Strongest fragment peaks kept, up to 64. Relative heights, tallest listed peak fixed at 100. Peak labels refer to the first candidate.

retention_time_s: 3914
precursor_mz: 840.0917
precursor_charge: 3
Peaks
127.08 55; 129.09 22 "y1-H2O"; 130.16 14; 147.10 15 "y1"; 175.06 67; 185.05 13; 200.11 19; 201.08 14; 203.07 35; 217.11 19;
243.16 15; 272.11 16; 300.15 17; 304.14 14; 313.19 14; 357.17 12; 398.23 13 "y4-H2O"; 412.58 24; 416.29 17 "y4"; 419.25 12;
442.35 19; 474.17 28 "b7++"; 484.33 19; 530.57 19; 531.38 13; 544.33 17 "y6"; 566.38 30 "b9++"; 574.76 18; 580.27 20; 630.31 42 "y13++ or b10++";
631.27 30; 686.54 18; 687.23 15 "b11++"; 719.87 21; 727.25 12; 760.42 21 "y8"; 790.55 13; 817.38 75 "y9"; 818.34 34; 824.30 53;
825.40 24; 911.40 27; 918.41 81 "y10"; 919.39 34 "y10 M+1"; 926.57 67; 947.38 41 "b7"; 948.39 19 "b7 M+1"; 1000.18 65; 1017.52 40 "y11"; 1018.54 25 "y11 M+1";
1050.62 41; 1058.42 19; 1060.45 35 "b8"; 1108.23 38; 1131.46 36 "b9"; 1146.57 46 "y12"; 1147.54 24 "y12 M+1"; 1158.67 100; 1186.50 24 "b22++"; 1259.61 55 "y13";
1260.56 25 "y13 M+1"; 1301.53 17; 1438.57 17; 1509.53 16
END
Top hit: MQK(ac)MQEEIAQLEVTGESGAGLVK
Confidence in the match: fair, 75%
Other candidates: -

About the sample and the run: The protease here was trypsin. The mass spectrometer used was Orbitrap Fusion, with HCD as the fragmentation method. Fragment masses are of low resolution, good to about 0.5 m/z.